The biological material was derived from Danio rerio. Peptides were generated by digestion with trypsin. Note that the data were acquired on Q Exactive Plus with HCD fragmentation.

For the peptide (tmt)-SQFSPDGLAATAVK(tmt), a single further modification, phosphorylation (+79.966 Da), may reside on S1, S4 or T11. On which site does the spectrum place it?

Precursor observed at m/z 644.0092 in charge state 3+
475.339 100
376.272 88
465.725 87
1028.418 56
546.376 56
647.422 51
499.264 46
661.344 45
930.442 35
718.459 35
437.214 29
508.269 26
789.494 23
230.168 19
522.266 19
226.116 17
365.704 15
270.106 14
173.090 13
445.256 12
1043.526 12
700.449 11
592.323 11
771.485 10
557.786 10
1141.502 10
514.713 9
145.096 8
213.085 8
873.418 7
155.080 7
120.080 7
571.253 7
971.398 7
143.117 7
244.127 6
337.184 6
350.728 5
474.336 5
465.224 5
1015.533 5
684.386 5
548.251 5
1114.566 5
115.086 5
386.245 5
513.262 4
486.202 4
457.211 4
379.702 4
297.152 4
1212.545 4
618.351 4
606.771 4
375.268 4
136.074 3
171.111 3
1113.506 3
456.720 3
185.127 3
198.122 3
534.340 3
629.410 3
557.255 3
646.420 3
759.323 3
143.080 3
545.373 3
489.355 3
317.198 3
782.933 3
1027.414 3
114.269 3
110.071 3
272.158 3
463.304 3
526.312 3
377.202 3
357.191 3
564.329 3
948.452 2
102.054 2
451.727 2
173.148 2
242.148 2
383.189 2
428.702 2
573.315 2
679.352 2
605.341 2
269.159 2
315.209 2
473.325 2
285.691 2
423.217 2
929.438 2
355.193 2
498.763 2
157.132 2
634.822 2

The signal assigned to b1 at 317.198, b2 at 445.256 and b3 at 592.323 is compatible with S4 and not with S1. Putting the modification on S4 matches y4 at 647.422, y5 at 718.459 and b7 at 1028.418; putting it on T11 does not. S4 carries the modification: (tmt)-SQFS(ph)PDGLAATAVK(tmt).

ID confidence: 99%
Peaks accounted for:
ion	m/z
y2	475.339
y1	376.272
b7	1028.418
y3	546.376
y4	647.422
b4-H3PO4	661.344
b7-H3PO4	930.442
y5	718.459
y6	789.494
tag ion	230.168
int AAT-H2O	226.116
int PDG	270.106
int AT	173.090
b2	445.256
b8-H3PO4	1043.526
y5-H2O	700.449
b3	592.323
y6-H2O	771.485
b8	1141.502
int AT-CO	145.096
int PD	213.085
b6-H3PO4	873.418
int AT-H2O	155.080
imm. F	120.080
b6	971.398
int GL-CO	143.117
int AAT	244.127
y5-H2O++	350.728
b9-H3PO4	1114.566
int AA-CO	115.086
y6-H2O++	386.245
b9	1212.545
int GL	171.111
a8	1113.506
int LA	185.127
y4-H2O	629.410
b4	759.323
int AA	143.080
b1	317.198
int TAV	272.158
a3	564.329
int GLA	242.148
int PDGL	383.189
y4-H2O++	315.209
int LA-CO	157.132